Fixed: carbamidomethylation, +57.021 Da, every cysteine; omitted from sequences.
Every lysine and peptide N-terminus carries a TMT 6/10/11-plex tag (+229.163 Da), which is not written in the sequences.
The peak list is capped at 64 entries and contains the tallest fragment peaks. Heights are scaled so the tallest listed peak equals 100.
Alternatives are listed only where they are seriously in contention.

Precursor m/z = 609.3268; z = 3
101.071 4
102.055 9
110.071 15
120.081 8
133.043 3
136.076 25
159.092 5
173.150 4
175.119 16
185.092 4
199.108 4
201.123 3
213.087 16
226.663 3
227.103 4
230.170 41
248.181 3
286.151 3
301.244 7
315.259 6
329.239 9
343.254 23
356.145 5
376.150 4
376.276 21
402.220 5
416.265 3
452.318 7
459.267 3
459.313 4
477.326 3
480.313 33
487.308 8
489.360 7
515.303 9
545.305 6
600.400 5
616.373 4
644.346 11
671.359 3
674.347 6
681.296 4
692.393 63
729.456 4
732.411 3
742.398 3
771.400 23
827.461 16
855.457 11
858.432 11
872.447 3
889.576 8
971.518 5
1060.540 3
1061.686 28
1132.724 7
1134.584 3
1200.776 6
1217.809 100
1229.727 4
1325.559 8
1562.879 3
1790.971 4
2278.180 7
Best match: LHPDYLSPEEIQR
How sure: 99%
Precursor error: +0.7 ppm
Explained intensity: 49%
Bond coverage: 10 of 12
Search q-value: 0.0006
Protein match: MICAL-like protein 2 (MICALL2, Q8IY33)
Observed mass: 1824.959 Da
Assignments:
- imm. Q, 101.071
- imm. E, 102.055
- imm. H, 110.071
- imm. Y, 136.076
- y1+, 175.119
- whole tag, 230.170
- y2-NH3+, 286.151
- a1+, 315.259
- b1+, 343.254
- internal PEE, 356.145
- internal PDY, 376.150
- y3+, 416.265
- a2+, 452.318
- b2+, 480.313
- y4+, 545.305
- y5+, 674.347
- b4+, 692.393
- y6+, 771.400
- a5+, 827.461
- b5+, 855.457
- y7+, 858.432
- y8+, 971.518
- y9+, 1134.584

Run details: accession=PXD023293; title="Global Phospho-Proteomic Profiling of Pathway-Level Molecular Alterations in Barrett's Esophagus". Organism: Homo sapiens. Proteins were subjected to digestion with trypsin. The measurements were made on Q Exactive HF-X. Fragment m/z values are singly charged equivalents where a charge could be assigned, and as recorded otherwise.